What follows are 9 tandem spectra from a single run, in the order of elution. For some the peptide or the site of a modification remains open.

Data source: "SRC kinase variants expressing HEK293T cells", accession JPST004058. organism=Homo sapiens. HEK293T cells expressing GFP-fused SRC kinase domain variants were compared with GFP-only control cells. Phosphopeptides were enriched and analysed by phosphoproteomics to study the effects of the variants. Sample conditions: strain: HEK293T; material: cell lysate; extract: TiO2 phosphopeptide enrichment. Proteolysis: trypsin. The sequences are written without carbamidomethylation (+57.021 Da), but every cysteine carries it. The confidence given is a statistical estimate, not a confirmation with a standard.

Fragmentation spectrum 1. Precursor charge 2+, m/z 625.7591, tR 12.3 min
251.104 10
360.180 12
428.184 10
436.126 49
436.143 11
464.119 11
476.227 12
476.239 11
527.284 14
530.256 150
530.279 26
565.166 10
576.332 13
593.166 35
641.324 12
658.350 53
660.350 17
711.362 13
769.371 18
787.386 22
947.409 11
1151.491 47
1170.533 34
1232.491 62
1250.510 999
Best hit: Y(+79.97)GYEKPEER
Posterior probability: 45%
Also possible: YGY(+79.97)EKPEER (45%)
Observed mass: 1249.504 Da
Peak labels (first sequence): 530.256 y4 | 658.350 y5 | 787.386 y6 | 464.119 b3 | 593.166 b4 | 641.324 y5-NH3 | 769.371 y6-H2O | 436.126 a3 | 565.166 a4 | 1250.510 precursor

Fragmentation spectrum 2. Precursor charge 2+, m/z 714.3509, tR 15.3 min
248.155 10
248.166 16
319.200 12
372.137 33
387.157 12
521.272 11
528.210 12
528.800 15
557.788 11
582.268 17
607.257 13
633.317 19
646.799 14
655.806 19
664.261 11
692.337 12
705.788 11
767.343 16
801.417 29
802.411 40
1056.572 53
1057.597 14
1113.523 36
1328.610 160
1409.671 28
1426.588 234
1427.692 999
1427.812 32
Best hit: Y(+79.97)KPLNTTPNATK
Posterior probability: 90%
Calculated mass: 1426.6857 Da
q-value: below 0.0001
Observed mass: 1426.687 Da
Peak labels: 319.200 y3 | 1056.572 y10 | 372.137 b2 | 582.268 b4 | 1427.692 precursor

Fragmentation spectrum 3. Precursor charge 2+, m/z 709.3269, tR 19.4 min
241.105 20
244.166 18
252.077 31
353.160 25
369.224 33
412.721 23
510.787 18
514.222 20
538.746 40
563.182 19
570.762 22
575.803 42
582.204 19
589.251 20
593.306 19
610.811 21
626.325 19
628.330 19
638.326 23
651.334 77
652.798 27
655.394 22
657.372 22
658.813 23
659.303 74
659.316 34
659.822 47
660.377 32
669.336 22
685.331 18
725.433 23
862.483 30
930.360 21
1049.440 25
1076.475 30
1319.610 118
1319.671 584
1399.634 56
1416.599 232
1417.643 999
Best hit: S(+79.97)TESAHAATLPPR
Posterior probability: 85%
Also possible: ST(+79.97)ESAHAATLPPR (5%)
Calculated mass: 1416.6399 Da
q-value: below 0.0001
Observed mass: 1416.639 Da
Peak labels (first sequence): 369.224 y3 | 725.433 y7 | 862.483 y8 | 510.787 y10 2+ | 1049.440 b10 | 1417.643 precursor

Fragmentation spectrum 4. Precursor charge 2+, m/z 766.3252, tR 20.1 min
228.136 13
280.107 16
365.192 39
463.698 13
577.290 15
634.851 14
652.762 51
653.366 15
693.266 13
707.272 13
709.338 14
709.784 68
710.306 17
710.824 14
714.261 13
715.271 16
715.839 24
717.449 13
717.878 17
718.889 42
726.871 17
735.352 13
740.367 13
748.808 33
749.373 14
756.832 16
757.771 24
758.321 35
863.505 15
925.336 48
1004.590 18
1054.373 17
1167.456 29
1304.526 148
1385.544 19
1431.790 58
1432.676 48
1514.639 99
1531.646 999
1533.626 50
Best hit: INHLEY(+79.97)EDQYK
Posterior probability: 75%
Also possible: INHLEYEDQY(+79.97)K (25%)
Observed mass: 1530.636 Da
Peak labels (first sequence): 925.336 y6 | 1054.373 y7 | 1167.456 y8 | 1304.526 y9 | 652.762 y9 2+ | 709.784 y10 2+ | 228.136 b2 | 365.192 b3 | 1385.544 b10 | 693.266 b10 2+ | 1531.646 precursor

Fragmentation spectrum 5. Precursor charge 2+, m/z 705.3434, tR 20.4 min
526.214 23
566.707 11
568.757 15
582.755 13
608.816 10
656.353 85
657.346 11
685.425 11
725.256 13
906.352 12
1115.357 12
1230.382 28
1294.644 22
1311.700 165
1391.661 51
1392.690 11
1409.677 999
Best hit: DATNRS(+79.97)PTQIVK
Posterior probability: 70%
Also possible: DAT(+79.97)NRSPTQIVK (20%)
Observed mass: 1408.672 Da
Peak labels (first sequence): 685.425 y6 | 1294.644 y11 | 725.256 b6 | 526.214 b9 2+ | 582.755 b10 2+ | 656.353 precursor-H3PO4 2+ | 1409.677 precursor

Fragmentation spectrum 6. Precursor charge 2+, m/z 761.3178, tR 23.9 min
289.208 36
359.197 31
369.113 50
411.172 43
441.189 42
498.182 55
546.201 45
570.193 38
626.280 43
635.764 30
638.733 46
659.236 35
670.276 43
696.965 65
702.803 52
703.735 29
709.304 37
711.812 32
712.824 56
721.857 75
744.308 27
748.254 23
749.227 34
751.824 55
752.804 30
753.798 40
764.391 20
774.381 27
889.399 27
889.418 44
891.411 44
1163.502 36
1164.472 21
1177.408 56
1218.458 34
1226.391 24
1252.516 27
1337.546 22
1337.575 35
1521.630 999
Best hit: SPSSCNDLY(+79.97)ATVK
Posterior probability: 75%
Also possible: SPSSCNDLYAT(+79.97)VK (15%)
Observed mass: 1520.621 Da
Peak labels (first sequence): 774.381 y6 | 889.399 y7 | 1163.502 y9 | 1337.546 y11 | 748.254 b7 | 752.804 precursor-NH3 2+ | 1521.630 precursor

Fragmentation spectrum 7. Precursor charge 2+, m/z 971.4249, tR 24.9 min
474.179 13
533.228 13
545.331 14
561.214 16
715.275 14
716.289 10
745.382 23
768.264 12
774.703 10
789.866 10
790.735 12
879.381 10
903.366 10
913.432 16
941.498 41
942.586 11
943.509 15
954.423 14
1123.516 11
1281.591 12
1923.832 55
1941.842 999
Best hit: SPSDSSTAST(+79.97)PVAEQIER
Posterior probability: 55%
Also possible: SPSDSSTAS(+79.97)TPVAEQIER (20%); SPSDSST(+79.97)ASTPVAEQIER (15%)
Observed mass: 1940.835 Da
Peak labels (first sequence): 745.382 y6 | 941.498 y8 | 879.381 y16 2+ | 474.179 b5 | 561.214 b6 | 903.366 b10-H3PO4 | 1941.842 precursor

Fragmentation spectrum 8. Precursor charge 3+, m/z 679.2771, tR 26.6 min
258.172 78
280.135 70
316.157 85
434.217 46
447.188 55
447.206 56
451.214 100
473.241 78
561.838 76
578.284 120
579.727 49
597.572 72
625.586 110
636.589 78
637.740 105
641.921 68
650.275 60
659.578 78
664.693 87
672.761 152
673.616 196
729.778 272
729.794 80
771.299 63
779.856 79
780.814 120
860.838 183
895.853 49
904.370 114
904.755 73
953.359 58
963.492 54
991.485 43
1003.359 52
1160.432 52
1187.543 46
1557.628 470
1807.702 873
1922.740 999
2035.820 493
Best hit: LDSYVNADHDLY(+79.97)CNTR
Posterior probability: 90%
Calculated mass: 2034.8143 Da
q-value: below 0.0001
Observed mass: 2034.809 Da
Peak labels: 579.727 y8 2+ | 672.761 y10 2+ | 729.778 y11 2+ | 1557.628 y12 | 860.838 y13 2+ | 1807.702 y14 | 904.370 y14 2+ | 1922.740 y15 | 578.284 b5 | 1003.359 y7-H2O | 895.853 y14-NH3 2+ | 953.359 y15-NH3 2+ | 673.616 precursor-NH3 3+ | 2035.820 precursor

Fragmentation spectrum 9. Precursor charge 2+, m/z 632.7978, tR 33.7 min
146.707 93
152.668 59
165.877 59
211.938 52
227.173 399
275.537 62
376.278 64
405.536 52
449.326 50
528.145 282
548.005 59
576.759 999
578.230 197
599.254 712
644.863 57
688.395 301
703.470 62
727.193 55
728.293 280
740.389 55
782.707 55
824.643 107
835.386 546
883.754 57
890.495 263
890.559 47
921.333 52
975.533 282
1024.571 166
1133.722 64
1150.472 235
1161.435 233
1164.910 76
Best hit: LLYEELY(+79.97)NK
Posterior probability: 45%
Also possible: LLY(+79.97)EELYNK (15%)
Observed mass: 1263.581 Da
Peak labels (first sequence): 227.173 b2 | 728.293 y5-H2O